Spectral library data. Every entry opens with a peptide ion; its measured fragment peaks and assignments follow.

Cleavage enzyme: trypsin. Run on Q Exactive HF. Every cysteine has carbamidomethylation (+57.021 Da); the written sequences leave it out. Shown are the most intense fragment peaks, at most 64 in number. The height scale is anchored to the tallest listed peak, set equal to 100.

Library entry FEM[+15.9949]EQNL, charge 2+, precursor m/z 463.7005
120.0810; 26 <imm(F)> | 129.1024; 100 | 132.1022; 14 <y1> | 136.0757; 50 | 143.1180; 5
147.1127; 13 | 159.0917; 5 | 174.1600; 42 | 175.1192; 6 | 183.1126; 5
212.0915; 7 | 223.0635; 9 | 225.0430; 6 | 229.1183; 9 <y2-NH3> | 246.1447; 7 <y2>
249.1232; 6 <a2> | 249.1595; 36 | 259.0747; 7 | 268.1647; 7 | 277.0860; 11
277.1175; 9 <b2> | 277.1551; 7 | 294.1445; 8 | 299.0612; 8 | 324.6898; 11
332.1260; 7 | 358.1238; 5 | 359.0280; 9 | 359.2403; 5 | 360.0281; 14
361.0249; 9 | 382.6663; 6 | 387.2410; 5 | 391.6704; 8 | 403.2340; 5
405.1439; 13 | 414.6649; 16 | 422.7600; 7 | 424.1530; 25 <b3> | 428.2551; 7
429.0887; 7 | 445.3177; 14 | 446.3145; 8 | 488.2831; 7 | 502.1596; 6
520.1711; 9 | 553.1962; 19 <b4> | 570.2236; 14 | 601.3333; 17 | 610.2479; 15
616.2520; 5 | 617.2560; 5 <b5-CH4SO> | 628.3803; 5 | 645.7666; 15 | 646.3887; 6
648.3723; 9 | 651.3455; 49 | 672.3684; 6 | 681.2555; 9 <b5> | 714.2753; 7
764.4271; 7 | 778.2740; 9 <b6-NH3> | 795.2989; 6 <b6> | 796.2817; 11
Estimated probability: 98%

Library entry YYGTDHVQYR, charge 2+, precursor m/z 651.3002
129.1026; 13 | 136.0758; 81 <imm(Y)> | 158.0925; 3 <y1-NH3> | 174.1605; 6 | 175.1192; 14 <y1>
207.1129; 5 | 235.1077; 4 | 299.1392; 79 <a2> | 327.1342; 15 <b2> | 338.1826; 8 <y2>
351.6885; 15 <y5++> | 383.1671; 3 | 384.1555; 6 <b3> | 409.2018; 5 <y6++> | 411.1620; 3 <int GTDH>
437.1671; 2 <int YGTD> | 450.7195; 4 <y7-H2O++> | 459.7263; 9 <y7++> | 466.2424; 20 <y3> | 479.2311; 9 <y8-H2O++>
482.2366; 3 | 488.2009; 2 | 488.2361; 47 <y8++> | 510.2318; 2 | 560.2714; 4
560.7631; 8 <y9-H2O++> | 565.3096; 26 <y4> | 569.7676; 48 <y9++> | 572.3160; 8 | 574.7581; 3
574.8031; 2 | 575.2937; 2 | 587.2939; 78 | 593.3063; 4 | 593.8143; 5
601.8153; 4 | 602.8214; 6 | 610.8236; 5 | 611.8243; 7 | 624.7736; 2
629.2855; 3 | 633.7796; 11 | 642.2949; 9 <precursor-H2O++> | 642.3418; 2 | 642.7896; 11 <precursor-NH3++>
685.3415; 3 <y5-NH3> | 702.3685; 47 <y5> | 737.2867; 5 <b6> | 767.3685; 3 | 801.3516; 3
817.3954; 22 <y6> | 819.3798; 2 | 836.3568; 5 <b7> | 912.4147; 11 | 918.4443; 11 <y7>
929.4849; 2 | 935.4631; 2 | 957.4563; 10 <y8-H2O> | 958.4408; 4 <y8-NH3> | 964.4158; 3 <b8>
975.4644; 100 <y8> | 1025.4971; 9 | 1052.5116; 3 | 1138.5251; 15 <y9>
Estimated probability: 99%